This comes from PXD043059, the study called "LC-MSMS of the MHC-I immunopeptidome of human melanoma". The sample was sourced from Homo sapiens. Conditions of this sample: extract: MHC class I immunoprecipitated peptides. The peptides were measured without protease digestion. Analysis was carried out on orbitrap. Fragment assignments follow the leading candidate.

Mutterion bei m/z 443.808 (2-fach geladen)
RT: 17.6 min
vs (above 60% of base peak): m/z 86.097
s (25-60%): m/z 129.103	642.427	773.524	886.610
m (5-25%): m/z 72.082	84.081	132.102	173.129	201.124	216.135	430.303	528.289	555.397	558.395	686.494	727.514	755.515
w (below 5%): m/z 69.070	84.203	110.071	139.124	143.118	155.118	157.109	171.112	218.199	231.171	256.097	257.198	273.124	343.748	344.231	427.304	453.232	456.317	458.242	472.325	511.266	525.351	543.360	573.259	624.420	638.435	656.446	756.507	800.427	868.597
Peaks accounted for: immonium L/I (86.097) | y7 (773.524) | p (886.610) | b7 (755.515) | immonium K-NH3 (84.081) | y5 (558.395) | immonium V (72.082) | y1 (132.102) | y6 (686.494) | a2 (173.129) | b2 (201.124) | internal-SK (216.135) | y4 (430.303) | internal-KK (257.198) | y2 (231.171) | internal-KKAV (427.304) | y6^2+ (343.748) | b6 (656.446) | internal-AV (171.112) | internal-AV-CO (143.118) | internal-SKKK (472.325) | b6-H2O (638.435) | internal-SKK (344.231)
Possible peptides: {"ISKKKAVL": "99%"}
Formula: C41H79N11O10
Theoretical neutral mass: 885.6011 Da
Explained intensity: 69%
Cleavages seen: 6 of 7
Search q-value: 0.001
Order not shown by the fragments: K5-A6